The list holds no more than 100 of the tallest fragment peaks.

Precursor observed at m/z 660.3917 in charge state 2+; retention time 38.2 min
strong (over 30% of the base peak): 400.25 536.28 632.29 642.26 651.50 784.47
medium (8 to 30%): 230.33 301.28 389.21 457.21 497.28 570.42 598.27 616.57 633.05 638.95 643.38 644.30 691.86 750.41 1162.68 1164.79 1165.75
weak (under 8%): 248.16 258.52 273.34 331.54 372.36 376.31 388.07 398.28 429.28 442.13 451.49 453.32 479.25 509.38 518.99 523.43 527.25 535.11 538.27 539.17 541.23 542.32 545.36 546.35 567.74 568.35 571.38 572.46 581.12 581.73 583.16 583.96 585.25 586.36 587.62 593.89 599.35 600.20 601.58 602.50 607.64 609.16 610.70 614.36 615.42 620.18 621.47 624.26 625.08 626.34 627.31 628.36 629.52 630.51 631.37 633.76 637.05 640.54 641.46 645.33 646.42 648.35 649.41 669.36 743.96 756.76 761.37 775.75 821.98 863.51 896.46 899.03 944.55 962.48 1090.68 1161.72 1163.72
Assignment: [+229.1629]-GK[+42.0106]LVDC[+57.0215]K[+229.1629] 0.95
Calculated monoisotopic mass: 1318.7685 Da; Error: +0.3 ppm; Cleavages seen: 5 of 6; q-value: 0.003; Organism: Homo sapiens; Order taken from the database: G1-K2
Fragment ions: y1 376.31, a2 429.28, b2 457.21, y2 536.28, a3 542.32, b3 570.42, b3 M+1 571.38, prec-H2O++ 651.50, b4 669.36, y4 750.41, b5 784.47, y5 863.51, b6 944.55

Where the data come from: Taxon: Homo sapiens. Sample details: material: cells; health: high grade serous ovarian cancer; extract: acetyl-lysine peptide enrichment (acetylome); multiplexed conditions: cell line pairs (platinum-sensitive and resistant), carboplatin 8 h, 24 h or vehicle, plus bridge channel. Digestion protease: trypsin. The fragmentation method was CID, and the measurements were made on Orbitrap Fusion. The fragment scans are low resolution (about ±0.5 m/z).